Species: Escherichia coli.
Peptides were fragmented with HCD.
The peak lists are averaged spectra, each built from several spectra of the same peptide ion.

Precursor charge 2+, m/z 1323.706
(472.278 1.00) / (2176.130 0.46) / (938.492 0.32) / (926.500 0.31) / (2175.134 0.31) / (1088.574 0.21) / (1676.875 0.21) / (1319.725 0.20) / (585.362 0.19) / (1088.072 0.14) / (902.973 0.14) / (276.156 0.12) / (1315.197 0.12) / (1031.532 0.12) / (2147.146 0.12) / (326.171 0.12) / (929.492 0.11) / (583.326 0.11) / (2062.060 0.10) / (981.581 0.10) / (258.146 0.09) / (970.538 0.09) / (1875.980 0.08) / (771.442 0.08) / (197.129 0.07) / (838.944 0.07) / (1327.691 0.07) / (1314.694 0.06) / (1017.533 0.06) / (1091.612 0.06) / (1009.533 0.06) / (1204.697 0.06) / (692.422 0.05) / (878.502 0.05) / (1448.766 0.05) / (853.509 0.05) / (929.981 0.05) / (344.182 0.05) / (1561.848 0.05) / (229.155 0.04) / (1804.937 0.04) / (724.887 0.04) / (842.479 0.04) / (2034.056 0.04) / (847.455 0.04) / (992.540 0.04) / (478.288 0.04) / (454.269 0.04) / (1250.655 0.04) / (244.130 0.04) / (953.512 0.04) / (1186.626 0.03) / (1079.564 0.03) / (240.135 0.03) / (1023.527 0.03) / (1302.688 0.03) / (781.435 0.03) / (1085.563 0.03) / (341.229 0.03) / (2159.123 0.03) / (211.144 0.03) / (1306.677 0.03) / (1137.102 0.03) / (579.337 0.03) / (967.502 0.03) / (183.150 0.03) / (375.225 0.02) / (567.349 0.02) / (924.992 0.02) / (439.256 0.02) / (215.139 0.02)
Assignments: y2 (276.156), y3 (375.225), y4 (472.278), y5 (585.362), y6 (771.442), y7 (842.479), y8 (970.538), y9 (1085.563), y11 (1327.691), b3 (341.229), b4 (478.288), b5 (579.337), b6 (692.422), b7 (878.502), b8 (992.540), b9 (1091.612), b10 (1204.697), b11 (1319.725), b12 (1448.766), b12²⁺ (724.887), b13 (1561.848), b13²⁺ (781.435), b14 (1676.875), b14²⁺ (838.944), b15 (1804.937), b15²⁺ (902.973), b16 (1875.980), b16²⁺ (938.492), b17 (2062.060), b17²⁺ (1031.532), b18 (2175.134), b18²⁺ (1088.072), b21²⁺ (1250.655), y2-H2O (258.146), y4-H2O (454.269), y5-H2O (567.349), y8-NH3 (953.512), b11-NH3 (1302.688), b16-H2O²⁺ (929.492), b16-NH3²⁺ (929.981), b18-NH3²⁺ (1079.564), a17 (2034.056), a18 (2147.146), precursor-H2O²⁺ (1314.694), precursor-NH3²⁺ (1315.197), int(LP-CO) (183.150), int(PV) (197.129), int(LP) (211.144), int(TL) (215.139), int(PVE) (326.171), int(LPVE) (439.256), b18²⁺+i (1088.574), b18+i (2176.130)
Peptide: RAIHTLWNVLDELDQAWLPVEK
Chance of being right: 99%
PTMs: none; Chemical formula: C122H188N32O34; Explained intensity: 84%; Cleavages seen: 19 of 21; Protein's organism: Escherichia coli; Order taken from the database: R1-I3